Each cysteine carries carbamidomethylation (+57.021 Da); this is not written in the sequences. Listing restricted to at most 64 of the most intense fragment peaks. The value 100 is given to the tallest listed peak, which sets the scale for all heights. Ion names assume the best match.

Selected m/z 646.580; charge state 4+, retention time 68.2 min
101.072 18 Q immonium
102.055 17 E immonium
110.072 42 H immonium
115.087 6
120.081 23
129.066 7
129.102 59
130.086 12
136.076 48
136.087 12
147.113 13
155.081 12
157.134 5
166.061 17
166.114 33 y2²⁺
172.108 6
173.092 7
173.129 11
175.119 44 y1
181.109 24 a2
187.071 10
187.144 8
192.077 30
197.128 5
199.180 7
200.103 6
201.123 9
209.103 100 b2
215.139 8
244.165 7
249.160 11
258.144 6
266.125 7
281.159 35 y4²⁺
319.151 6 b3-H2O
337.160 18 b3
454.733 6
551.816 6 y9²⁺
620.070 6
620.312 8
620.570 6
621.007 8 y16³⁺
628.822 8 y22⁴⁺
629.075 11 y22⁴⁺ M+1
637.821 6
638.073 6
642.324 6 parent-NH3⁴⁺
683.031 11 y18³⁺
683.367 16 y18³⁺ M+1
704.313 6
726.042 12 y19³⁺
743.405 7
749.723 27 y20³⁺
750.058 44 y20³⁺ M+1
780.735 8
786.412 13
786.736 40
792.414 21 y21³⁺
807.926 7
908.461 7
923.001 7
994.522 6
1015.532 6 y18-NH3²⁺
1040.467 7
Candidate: AHQAEGESSSVRLELLSIDTERR
Confidence: 0.90
Modified residues: none; Molecular formula: C106H179N35O40; Bonds covered: 10 of 22; Protein: Centrosomal protein of 135 kDa (CEP135, Q66GS9); Measured neutral mass: 2582.291 Da; Order taken from the database: G6-E7, S8-E14, L15-D19, T20-E21

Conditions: The sample was sourced from Homo sapiens. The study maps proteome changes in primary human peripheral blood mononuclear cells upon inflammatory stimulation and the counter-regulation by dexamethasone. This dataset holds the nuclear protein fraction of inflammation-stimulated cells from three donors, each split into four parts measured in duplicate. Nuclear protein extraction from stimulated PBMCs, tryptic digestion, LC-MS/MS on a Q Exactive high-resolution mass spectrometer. The sample: material: peripheral blood mononuclear cells; treatment: inflammatory stimulation; extract: nuclear proteins; method: Q Exactive LC-MS/MS. The peptides come from proteins digested with trypsin. Fragmentation mode: HCD.